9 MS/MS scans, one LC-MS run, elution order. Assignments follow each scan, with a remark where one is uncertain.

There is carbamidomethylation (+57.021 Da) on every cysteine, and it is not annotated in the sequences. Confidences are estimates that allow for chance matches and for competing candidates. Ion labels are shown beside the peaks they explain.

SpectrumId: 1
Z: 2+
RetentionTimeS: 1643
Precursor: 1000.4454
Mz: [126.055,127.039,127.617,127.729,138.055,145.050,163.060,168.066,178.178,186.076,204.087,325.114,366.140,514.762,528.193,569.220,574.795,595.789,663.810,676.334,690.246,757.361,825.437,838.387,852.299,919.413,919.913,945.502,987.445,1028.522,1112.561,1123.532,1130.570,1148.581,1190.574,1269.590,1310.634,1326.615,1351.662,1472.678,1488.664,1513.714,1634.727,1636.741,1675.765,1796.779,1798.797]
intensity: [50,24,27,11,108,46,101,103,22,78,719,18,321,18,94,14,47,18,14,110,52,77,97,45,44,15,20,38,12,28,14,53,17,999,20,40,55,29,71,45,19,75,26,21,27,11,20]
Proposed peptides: not identified
Precursor neutral mass: 1998.876 Da

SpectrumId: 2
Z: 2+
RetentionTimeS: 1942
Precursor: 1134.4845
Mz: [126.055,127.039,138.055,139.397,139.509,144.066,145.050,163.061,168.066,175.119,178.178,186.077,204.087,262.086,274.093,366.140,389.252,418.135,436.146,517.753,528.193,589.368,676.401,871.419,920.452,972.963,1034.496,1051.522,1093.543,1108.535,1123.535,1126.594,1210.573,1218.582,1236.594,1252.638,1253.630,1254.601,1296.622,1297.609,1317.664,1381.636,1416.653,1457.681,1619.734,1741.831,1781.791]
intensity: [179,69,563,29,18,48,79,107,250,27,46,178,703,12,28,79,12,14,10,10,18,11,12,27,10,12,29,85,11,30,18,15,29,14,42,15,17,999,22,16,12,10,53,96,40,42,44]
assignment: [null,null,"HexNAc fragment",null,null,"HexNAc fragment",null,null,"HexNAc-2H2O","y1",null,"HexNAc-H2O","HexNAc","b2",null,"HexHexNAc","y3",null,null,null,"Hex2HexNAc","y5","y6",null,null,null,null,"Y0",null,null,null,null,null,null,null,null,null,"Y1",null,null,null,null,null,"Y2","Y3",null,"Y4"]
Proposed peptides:
1) TCNSSLTLR plus an N-glycan near 1216 Da; its composition is open | highly likely, 90%
Precursor neutral mass: 2266.954 Da

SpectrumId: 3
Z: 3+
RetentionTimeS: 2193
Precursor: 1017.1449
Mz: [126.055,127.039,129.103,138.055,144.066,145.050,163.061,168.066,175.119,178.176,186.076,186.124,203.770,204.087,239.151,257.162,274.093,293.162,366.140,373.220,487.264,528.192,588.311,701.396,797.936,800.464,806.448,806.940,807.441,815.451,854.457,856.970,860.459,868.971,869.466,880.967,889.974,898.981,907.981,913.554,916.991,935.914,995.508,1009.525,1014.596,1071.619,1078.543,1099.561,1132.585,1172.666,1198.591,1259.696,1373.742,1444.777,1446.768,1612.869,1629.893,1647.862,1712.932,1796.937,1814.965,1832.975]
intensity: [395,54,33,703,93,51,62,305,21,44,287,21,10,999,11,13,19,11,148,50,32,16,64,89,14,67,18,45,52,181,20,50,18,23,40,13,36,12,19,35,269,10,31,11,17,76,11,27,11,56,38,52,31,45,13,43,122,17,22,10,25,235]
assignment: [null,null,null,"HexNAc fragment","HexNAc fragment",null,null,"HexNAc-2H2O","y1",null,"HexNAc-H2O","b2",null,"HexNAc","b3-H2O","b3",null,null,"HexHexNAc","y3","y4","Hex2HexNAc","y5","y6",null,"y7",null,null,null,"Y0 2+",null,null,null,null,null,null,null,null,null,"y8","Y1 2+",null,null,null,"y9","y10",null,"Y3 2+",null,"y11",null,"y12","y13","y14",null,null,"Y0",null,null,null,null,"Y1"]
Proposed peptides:
1) GKANSTGTLVITNPTR with an N-glycan of about 1420 Da, composition not settled | highly likely, 90%
Precursor neutral mass: 3048.413 Da

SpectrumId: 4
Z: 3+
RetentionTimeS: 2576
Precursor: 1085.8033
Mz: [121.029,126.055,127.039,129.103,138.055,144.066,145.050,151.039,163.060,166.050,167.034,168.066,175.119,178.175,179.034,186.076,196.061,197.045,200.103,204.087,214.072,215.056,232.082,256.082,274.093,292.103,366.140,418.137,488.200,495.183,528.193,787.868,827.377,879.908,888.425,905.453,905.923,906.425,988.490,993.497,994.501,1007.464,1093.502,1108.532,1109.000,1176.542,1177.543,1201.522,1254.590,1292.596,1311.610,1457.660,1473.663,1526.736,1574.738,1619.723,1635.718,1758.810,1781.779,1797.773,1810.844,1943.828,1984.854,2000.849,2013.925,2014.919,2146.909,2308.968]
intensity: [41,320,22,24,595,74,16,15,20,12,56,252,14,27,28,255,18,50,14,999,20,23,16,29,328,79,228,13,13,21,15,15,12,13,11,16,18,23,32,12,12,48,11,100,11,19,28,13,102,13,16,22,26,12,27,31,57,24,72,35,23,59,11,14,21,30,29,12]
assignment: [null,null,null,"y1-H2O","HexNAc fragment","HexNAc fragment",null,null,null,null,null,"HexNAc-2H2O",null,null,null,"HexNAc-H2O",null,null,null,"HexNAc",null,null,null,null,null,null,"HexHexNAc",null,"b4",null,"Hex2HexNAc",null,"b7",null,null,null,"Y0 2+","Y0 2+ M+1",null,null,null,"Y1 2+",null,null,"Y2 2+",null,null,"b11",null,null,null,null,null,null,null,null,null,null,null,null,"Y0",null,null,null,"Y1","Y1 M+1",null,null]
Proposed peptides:
1) KDDEPLETTGDFNTTK, glycosylated (about 1445 Da of glycan, composition uncertain) | highly likely, 90%
Precursor neutral mass: 3254.388 Da

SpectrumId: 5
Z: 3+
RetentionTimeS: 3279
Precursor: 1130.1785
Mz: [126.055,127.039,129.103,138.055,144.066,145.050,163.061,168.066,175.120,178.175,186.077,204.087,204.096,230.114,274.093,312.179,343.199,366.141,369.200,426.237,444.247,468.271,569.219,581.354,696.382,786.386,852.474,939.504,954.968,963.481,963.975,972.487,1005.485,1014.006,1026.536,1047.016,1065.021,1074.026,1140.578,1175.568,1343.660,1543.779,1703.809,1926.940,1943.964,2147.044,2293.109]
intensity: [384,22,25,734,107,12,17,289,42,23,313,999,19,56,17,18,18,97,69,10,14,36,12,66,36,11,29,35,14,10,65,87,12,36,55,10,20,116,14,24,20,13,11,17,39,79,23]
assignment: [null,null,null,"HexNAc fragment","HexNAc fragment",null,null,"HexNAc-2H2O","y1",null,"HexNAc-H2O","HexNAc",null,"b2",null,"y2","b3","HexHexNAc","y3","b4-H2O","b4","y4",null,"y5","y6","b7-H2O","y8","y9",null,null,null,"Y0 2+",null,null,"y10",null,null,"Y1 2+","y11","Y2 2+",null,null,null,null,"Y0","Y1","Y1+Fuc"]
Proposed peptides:
1) TQLTCSLNSSGVDIVGHR, glycosylated (about 1445 Da of glycan, composition uncertain) | highly likely, 90%
Precursor neutral mass: 3387.514 Da

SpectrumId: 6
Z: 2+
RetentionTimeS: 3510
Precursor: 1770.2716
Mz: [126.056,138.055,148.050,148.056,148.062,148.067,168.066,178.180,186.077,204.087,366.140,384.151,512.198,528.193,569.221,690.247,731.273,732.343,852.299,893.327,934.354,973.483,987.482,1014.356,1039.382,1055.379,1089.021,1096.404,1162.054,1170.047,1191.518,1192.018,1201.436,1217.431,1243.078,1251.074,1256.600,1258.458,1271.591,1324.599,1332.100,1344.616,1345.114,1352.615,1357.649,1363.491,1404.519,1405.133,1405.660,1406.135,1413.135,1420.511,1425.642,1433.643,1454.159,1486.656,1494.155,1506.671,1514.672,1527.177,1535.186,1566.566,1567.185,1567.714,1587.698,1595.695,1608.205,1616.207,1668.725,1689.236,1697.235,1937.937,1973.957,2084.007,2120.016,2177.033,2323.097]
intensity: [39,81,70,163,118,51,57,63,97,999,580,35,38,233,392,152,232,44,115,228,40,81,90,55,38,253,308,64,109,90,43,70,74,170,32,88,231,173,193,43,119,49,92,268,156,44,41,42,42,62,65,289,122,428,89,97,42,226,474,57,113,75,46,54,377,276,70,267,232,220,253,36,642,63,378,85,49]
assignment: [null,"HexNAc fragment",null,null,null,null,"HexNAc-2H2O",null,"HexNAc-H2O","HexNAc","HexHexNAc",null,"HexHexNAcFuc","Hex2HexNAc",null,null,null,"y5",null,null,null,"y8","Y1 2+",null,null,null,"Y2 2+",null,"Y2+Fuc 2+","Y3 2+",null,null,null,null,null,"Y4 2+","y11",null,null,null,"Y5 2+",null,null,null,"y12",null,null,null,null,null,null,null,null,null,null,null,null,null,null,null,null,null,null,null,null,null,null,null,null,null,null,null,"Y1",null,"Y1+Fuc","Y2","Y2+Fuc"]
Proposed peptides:
1) ISN(+1768.64)VTPADAGIYYCVK | highly likely, 90%
Modified residues: an N-glycan of composition HexNAc4Hex5Fuc1 on N3 | Precursor mass error: +6.6 ppm | Bonds covered: 4 of 15 | Protein's organism: Mus musculus | Precursor neutral mass: 3538.529 Da | Residues the ladder does not order: I1-V4, P6-D8, A9-I11, Y12-K16

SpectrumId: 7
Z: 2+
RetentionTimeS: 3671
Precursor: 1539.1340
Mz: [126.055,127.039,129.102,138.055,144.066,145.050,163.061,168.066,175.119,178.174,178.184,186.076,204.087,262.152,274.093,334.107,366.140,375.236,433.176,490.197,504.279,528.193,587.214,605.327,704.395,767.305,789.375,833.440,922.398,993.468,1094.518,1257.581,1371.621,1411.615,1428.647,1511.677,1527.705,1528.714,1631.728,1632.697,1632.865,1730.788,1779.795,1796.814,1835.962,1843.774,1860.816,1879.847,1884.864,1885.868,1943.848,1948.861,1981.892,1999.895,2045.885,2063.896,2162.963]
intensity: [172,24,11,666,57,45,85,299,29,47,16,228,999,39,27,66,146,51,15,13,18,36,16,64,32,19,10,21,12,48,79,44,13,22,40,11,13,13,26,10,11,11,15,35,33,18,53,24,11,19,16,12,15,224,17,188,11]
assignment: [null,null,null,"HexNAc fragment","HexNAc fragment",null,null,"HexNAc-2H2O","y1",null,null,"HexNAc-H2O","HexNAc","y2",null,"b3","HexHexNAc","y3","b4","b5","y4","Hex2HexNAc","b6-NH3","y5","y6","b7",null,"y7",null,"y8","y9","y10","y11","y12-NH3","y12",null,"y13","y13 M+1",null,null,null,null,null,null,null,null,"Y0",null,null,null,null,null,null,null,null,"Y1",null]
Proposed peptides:
1) DAM(+15.99)VGNYTCEVTELSR, glycosylated (about 1216 Da of glycan, composition uncertain) | highly likely, 90%
Precursor neutral mass: 3076.253 Da

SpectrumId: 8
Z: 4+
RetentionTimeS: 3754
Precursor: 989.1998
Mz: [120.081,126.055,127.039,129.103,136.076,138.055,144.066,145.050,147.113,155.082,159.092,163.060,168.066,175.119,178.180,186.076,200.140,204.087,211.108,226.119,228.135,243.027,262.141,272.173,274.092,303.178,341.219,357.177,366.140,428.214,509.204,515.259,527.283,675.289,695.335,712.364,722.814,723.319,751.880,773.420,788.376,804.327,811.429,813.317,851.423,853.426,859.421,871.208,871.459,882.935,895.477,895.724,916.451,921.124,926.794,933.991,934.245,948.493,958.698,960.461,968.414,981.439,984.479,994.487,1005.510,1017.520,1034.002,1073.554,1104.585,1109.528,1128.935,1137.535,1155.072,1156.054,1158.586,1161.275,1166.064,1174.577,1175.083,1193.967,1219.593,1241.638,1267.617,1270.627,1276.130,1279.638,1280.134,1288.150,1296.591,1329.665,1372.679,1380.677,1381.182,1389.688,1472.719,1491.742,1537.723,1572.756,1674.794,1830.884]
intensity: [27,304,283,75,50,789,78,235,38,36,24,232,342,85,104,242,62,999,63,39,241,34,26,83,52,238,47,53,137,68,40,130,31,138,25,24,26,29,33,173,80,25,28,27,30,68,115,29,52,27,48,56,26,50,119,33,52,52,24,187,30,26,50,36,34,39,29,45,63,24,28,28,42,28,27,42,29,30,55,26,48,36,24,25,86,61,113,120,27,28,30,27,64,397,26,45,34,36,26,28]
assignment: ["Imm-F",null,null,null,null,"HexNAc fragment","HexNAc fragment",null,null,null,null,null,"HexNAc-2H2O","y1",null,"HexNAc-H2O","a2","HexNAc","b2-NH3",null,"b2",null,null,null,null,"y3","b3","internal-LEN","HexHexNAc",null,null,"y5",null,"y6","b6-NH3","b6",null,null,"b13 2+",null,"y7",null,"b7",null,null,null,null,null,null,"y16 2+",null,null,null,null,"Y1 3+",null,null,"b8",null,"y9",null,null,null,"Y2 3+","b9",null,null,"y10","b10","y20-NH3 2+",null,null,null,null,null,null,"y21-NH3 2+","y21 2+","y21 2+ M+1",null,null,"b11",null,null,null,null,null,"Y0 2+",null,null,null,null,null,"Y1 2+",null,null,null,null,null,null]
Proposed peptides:
1) VQLENQVHGVHFN(+1378.48)ITAICPDGAR | highly likely, 90%
Modified residues: an N-glycan of composition HexNAc2Hex6 on N13 | Precursor mass error: +4.6 ppm | Bonds covered: 15 of 22 | Protein's organism: Mus musculus | Precursor neutral mass: 3952.770 Da | Residues the ladder does not order: V1-Q2, E4-Q6, F12-N13, T15-A16, P19-D20, G21-A22

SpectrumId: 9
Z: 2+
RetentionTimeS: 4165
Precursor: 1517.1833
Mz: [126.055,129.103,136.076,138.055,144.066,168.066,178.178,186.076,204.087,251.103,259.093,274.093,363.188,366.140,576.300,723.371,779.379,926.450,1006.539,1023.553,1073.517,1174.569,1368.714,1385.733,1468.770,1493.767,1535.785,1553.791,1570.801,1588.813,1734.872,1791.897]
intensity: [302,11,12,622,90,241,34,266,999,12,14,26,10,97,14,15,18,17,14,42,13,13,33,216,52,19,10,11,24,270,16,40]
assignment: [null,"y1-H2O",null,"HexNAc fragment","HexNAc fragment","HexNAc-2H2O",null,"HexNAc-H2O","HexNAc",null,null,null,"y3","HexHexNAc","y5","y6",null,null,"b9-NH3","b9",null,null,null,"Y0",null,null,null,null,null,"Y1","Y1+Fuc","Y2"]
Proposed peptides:
1) LSTLTFFN(+1647.61)VSEK | highly likely, 90%
Modified residues: an N-glycan of composition HexNAc5Hex3Fuc1 on N8 | Precursor mass error: +4.9 ppm | Bonds covered: 3 of 11 | Precursor neutral mass: 3032.352 Da | Residues the ladder does not order: L1-F6, N8-V9, S10-K12

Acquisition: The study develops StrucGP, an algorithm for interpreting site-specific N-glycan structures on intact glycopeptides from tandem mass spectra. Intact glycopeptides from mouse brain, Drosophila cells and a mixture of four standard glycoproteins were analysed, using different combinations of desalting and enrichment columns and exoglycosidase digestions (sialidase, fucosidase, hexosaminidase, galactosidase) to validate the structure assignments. Conditions of this sample: organism: Mus musculus; material: brain; treatment: untreated; extract: MAX glycopeptide enrichment. The digestion used trypsin. The spectra come from Orbitrap Fusion Lumos, and fragmentation was by HCD.